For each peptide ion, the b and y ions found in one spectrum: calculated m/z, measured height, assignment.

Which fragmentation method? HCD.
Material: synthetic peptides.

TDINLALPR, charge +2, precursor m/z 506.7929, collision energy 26
175.1190 32 y1
217.0819 467 b2
272.1717 383 y2
285.1921 7 y5^2+
330.1660 164 b3
342.2136 19 y6^2+
385.2558 380 y3
398.7556 136 y7^2+
444.2089 238 b4
456.2929 999 y4
557.2930 136 b5
569.3770 428 y5
628.3301 61 b6
683.4199 759 y6
741.4141 21 b7
796.5040 257 y7
838.4669 1 b8
911.5309 41 y8

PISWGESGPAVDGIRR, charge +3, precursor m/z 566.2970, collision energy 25
175.1190 20 y1
211.1441 193 b2
251.1664 46 y4^2+
298.1761 78 b3
442.2591 13 y8^2+
470.7698 14 y9^2+
484.2554 17 b4
501.3256 29 y4
514.2858 57 y10^2+
578.8071 37 y11^2+
607.3178 225 y12^2+
700.3575 174 y13^2+
743.8735 999 y14^2+
800.4155 115 y15^2+

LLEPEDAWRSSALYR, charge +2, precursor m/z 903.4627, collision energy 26
175.1190 169 y1
227.1754 67 b2
356.2180 35 b3
555.2961 721 y9^2+
612.8096 166 y10^2+
696.3675 43 y6
697.3403 35 b6
725.8573 999 y12^2+
790.3786 96 y13^2+
1110.5579 33 b9
1631.8064 44 b14

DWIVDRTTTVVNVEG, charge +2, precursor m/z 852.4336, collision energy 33
205.0819 206 y2
302.1135 999 b2
304.1503 195 y3
415.1976 300 b3
418.1932 59 y4
514.2660 89 b4
517.2617 32 y5
544.7722 72 b9^2+
594.3064 69 b10^2+
643.8406 61 b11^2+
750.3963 206 b13^2+
785.3940 58 b6
987.4894 191 b8
1088.5371 351 b9
1187.6055 584 b10
1190.6012 39 y11
1286.6740 335 b11
1289.6696 78 y12
1400.7168 232 b12

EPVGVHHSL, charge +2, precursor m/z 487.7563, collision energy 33
110.0706 397 immonium H
132.1019 143 y1
219.1339 339 y2
227.1026 75 b2
247.1295 174 y4^2+
296.6637 38 y5^2+
325.1745 348 y6^2+
326.1711 15 b3
356.1928 999 y3
374.7086 158 y7^2+
378.6930 30 b7^2+
383.1925 13 b4
422.2090 250 b8^2+
423.2350 185 y8^2+
482.2609 8 b5
493.2518 759 y4
592.3202 117 y5
619.3198 26 b6
649.3416 907 y6
748.4100 372 y7
756.3787 26 b7
843.4108 113 b8
845.4628 18 y8